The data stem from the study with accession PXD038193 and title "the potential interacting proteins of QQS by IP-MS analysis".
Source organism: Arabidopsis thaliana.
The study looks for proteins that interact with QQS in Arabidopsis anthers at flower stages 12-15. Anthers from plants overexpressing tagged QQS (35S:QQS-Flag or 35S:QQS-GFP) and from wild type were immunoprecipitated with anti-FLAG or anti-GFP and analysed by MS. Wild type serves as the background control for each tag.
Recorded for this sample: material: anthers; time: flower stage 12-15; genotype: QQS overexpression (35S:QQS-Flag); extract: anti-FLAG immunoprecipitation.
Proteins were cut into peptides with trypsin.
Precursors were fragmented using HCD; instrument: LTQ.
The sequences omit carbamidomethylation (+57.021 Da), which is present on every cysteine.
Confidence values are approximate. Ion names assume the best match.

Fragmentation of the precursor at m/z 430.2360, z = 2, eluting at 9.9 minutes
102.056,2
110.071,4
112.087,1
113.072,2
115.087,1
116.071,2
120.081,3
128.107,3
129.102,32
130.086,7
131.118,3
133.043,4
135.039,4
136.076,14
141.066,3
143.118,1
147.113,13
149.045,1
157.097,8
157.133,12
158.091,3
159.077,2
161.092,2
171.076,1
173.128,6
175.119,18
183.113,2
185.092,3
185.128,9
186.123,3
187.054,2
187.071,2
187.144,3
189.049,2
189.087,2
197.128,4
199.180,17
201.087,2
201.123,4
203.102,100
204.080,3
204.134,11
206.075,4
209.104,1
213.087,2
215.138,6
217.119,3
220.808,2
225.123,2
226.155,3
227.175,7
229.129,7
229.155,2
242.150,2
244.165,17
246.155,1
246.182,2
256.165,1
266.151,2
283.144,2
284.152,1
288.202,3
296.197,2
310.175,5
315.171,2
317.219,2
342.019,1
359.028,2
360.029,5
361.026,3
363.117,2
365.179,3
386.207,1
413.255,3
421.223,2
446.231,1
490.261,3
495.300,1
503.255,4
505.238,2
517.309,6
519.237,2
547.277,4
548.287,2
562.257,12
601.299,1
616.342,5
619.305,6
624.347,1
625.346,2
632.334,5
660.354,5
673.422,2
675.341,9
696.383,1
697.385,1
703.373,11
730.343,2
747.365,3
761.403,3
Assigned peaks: imm R-NH3 = 112.087 | a2+ = 129.102 | b2+ = 157.097 | y1-NH3+ = 158.091 | y1+ = 175.119 | y2+ = 288.202 | y4+ = 517.309 | y5+ = 632.334 | y6+ = 703.373
Sequence: GVADTQIR
Certainty: 0.95
PTMs: none; Theoretical neutral mass: 858.4559 Da; Backbone bonds with an ion: 5 of 7; Order not fixed by the main ion series: G1-V2, T5-Q6